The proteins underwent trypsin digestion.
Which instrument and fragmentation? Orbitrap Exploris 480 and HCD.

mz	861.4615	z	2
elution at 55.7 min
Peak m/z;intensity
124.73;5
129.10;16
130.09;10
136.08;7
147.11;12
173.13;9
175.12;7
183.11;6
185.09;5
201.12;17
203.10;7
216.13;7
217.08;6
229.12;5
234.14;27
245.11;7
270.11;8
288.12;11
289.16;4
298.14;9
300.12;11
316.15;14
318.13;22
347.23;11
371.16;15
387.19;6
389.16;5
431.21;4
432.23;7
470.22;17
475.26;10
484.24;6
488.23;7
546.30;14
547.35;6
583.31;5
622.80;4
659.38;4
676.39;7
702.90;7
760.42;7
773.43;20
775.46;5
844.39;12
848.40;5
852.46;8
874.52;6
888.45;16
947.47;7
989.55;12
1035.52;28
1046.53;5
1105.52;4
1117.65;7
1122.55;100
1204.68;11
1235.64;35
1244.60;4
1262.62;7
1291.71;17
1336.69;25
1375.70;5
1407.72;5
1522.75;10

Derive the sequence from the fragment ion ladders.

The neutral mass is 1720.908 Da for the 2+ precursor at m/z 861.4615.

y ladder as read from the C-terminus, with water plus a proton (19.018) as the base:
y1 147.11: +128.09 = K
y2 234.14: +87.03 = S
y3 347.23: +113.09 = L/I
y5 547.35: +200.12 = a gap that fits L/I + S, or T + V (order open)
y6 676.39: +129.04 = E
y7 775.46: +99.07 = V
y8 874.52: +99.06 = V
y9 989.55: +115.03 = D
y10 1117.65: +128.10 = K
y11 1204.68: +87.03 = S
y12 1291.71: +87.03 = S
The last y ion falls 430.21 short of MH+, which corresponds to unidentified residues

b-ion series, N-terminus onward, starting at 1.007 (a proton):
b2 203.10: +202.09 = a gap that fits A + M, or T + T (order open)
b3 318.13: +115.03 = D
b4 431.21: +113.08 = L/I
b ion 848.40: +417.19 = unidentified residues
b ion 947.47: +99.07 = V
b ion 1046.53: +99.06 = V
b ion 1262.62: +216.09 = a gap that fits D + T, or E + S (order open)
b ion 1375.70: +113.08 = L/I
From: last b ion; to: whole peptide (MH+ - H2O); difference: 328.21 = unidentified residues

b 1262.62 plus y 547.35 differs from the neutral mass plus two protons by 87.05 = S

Putting the steps together: [202.09 Da]DLSSKDVVESLLSK. This is not a full sequence. Any L could be I.

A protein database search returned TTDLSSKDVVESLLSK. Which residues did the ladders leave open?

202.09: TT, 202.095 by calculation
Peptide mass: 1720.909 Da (calculated).

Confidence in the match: 99%
Fragment ions: y2 at 234.14 | b3 at 318.13 | y12 at 1291.71 | y1-H2O at 129.10 | y9 at 989.55 | y1 at 147.11 | y3 at 347.23 | y11 at 1204.68 | b3-H2O at 300.12 | y1-NH3 at 130.09 | parent-H2O^2+ at 852.46 | y13^2+ at 702.90 | y10 at 1117.65 | y14^2+ at 760.42 | b9 at 947.47 | y2-H2O at 216.13 | b2 at 203.10 | b12 at 1262.62 | y6 at 676.39 | y5 at 547.35 | y8 at 874.52 | y7 at 775.46 | b8 at 848.40 | b10 at 1046.53 | b13 at 1375.70 | b2-H2O at 185.09 | b12-H2O at 1244.60 | b12-H2O^2+ at 622.80 | b4 at 431.21
Probably mixed in: VTDATISFDNIASVNR, charge 2, m/z 861.94; its peaks: y1 at 175.12 | b2 at 201.12 | y2 at 289.16 | b3 at 316.15 | y4 at 475.26 | b5 at 488.23 | y5 at 546.30 | y6 at 659.38 | y7 at 773.43 | y8 at 888.45 | y9 at 1035.52 | y10 at 1122.55 | y11 at 1235.64 | y12 at 1336.69 | y13 at 1407.72 | y14 at 1522.75